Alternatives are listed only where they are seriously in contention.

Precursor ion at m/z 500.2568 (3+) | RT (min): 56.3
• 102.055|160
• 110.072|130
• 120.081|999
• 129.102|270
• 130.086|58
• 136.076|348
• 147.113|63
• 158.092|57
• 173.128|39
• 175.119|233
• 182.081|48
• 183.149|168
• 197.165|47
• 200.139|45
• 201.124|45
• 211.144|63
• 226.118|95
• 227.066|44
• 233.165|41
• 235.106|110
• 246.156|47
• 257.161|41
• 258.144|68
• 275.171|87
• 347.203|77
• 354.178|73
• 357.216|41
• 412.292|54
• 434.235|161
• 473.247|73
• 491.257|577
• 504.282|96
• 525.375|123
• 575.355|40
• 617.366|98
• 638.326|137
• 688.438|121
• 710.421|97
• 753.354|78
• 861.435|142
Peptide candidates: {"KVEFLEDFGSTAR": "99%"}
Modifications: none
Elemental formula: C67H103N17O22
Monoisotopic mass: 1497.7464 Da
Explained intensity: 57%
Cleavages seen: 10 of 12
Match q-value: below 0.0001
Observed mass: 1497.749 Da
What each peak is:
immonium E	102.055
immonium F	120.081
y1-NH3	158.092
y1	175.119
b2-NH3	211.144
y2	246.156
y3	347.203
b3	357.216
y4	434.235
y5-H2O	473.247
y5	491.257
b4	504.282
b5	617.366
y6	638.326
y7	753.354
b7	861.435

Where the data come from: The sample was obtained from Drosophila melanogaster. Peptides were generated by digestion with trypsin. The instrument was Q Exactive, and the fragmentation method was HCD.